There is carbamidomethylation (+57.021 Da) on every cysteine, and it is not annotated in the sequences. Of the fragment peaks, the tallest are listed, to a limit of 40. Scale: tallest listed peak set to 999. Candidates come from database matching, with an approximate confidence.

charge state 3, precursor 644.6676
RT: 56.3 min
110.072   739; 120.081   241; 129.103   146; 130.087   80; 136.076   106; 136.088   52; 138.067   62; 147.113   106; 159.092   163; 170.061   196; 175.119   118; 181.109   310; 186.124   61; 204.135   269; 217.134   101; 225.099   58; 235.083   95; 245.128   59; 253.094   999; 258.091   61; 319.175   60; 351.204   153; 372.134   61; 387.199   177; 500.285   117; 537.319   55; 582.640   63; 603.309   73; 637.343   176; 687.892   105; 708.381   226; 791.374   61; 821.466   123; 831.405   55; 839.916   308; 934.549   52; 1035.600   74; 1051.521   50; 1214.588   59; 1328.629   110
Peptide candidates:
- WPCNPELTLIAHLPDR (99%)
Modifications: only the fixed ones | Calculated monoisotopic mass: 1930.9724 Da | Share of listed intensity explained: 36% | Bond coverage: 10 of 15 | Source protein: Phosphoenolpyruvate carboxykinase, cytosolic [GTP] (PCK1, P35558) | Location: 210-225 | Measured neutral mass: 1930.981 Da
Ion assignments:
110.072: imm H
159.092: imm W
175.119: y1
319.175: y5^2
372.134: PCN internal
387.199: y3
500.285: y4
582.640: y15^3
637.343: y5
687.892: y12^2
708.381: y6
821.466: y7
934.549: y8
1035.600: y9

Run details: Species sampled: Homo sapiens. Proteolysis was carried out with trypsin. Measured on Q Exactive (HCD).